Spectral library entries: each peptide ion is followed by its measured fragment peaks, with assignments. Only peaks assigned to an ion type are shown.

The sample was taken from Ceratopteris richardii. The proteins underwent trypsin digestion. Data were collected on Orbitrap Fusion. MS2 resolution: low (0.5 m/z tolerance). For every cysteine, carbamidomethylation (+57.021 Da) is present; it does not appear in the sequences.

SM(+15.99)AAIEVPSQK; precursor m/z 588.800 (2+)
377.02 55 b4+
459.23 52 y4+
472.21 29 b5-H2O+ or y9++
579.41 100 precursor-H2O++
687.25 63 y6+
718.18 38 b7+
800.38 69 y7+
801.51 36 y7+ iso1
942.45 43 y9+
Conf.: 0.98

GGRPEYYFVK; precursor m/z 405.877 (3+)
228.19 47 y2-H2O+
249.30 47 b5++
278.85 72 y4++
330.83 64 b6++
360.13 44 y5++
375.24 30 y3-H2O+
393.34 44 y3+
497.27 96 b5+
556.27 100 y4+
660.38 35 b6+
Conf.: 0.99